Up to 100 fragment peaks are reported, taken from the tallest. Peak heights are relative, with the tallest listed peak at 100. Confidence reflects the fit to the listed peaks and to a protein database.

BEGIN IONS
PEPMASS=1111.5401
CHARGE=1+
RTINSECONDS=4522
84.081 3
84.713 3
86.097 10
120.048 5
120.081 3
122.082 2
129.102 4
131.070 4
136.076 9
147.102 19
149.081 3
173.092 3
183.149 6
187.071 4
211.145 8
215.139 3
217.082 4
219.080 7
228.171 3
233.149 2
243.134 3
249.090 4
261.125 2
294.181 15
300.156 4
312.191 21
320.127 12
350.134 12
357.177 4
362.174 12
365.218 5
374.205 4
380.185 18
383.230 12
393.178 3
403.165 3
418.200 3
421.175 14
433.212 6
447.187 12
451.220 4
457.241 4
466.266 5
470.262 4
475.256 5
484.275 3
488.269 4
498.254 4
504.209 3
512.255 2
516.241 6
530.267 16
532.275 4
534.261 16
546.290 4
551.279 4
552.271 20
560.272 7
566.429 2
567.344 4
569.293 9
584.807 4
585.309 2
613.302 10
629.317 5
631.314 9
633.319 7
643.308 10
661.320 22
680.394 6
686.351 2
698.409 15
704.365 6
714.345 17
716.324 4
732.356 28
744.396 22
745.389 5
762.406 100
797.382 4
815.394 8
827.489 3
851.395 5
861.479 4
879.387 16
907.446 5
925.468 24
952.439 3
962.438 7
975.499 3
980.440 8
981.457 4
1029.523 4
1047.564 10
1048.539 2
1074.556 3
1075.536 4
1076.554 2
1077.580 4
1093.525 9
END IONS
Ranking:
1) GEYPLTAM[+15.9949]TL | 0.99
Precursor mass error: +5.5 ppm
Backbone bonds with an ion: 8 of 9
Species: Homo sapiens
Observed mass: 1110.533 Da
Stretches of unproven order: G1-E2
Annotated peaks:
- 86.097: imm. L/I
- 136.076: imm. Y
- 173.092: int TA
- 183.149: int PL-CO
- 187.071: b2
- 211.145: int PL
- 215.139: y2-H2O
- 219.080: int AM[+15.9949]
- 233.149: y2
- 249.090: int M[+15.9949]T
- 261.125: int YP
- 294.181: int PLT-H2O
- 312.191: int PLT
- 320.127: int TAM[+15.9949]
- 350.134: b3
- 362.174: y3-H2O
- 374.205: int YPL
- 380.185: y3
- 383.230: int PLTA
- 421.175: int TAM[+15.9949]T
- 433.212: y4-H2O
- 447.187: b4
- 451.220: y4
- 475.256: int YPLT
- 488.269: y5-CH4SO
- 530.267: int PLTAM[+15.9949]
- 532.275: a5
- 534.261: y5-H2O
- 552.271: y5
- 560.272: b5
- 631.314: int PLTAM[+15.9949]T
- 633.319: a6
- 643.308: b6-H2O
- 661.320: b6
- 698.409: y7-CH4SO
- 704.365: a7
- 714.345: b7-H2O
- 732.356: b7
- 744.396: y7-H2O
- 762.406: y7
- 815.394: b8-CH4SO
- 851.395: a8
- 879.387: b8
- 925.468: y8
- 952.439: a9
- 980.440: b9
- 1093.525: precursor-H2O

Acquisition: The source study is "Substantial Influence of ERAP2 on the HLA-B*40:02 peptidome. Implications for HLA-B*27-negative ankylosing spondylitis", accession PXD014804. The sample comes from Homo sapiens. Conditions of this sample: strain: HMy2.C1R transfected with HLA-B*40:02; material: B lymphoblastoid cells; extract: HLA class I-bound peptides (W6/32 immunoaffinity, acid elution). No protease was used to prepare these peptides. Tandem mass spectra were obtained on Q Exactive by means of HCD fragmentation.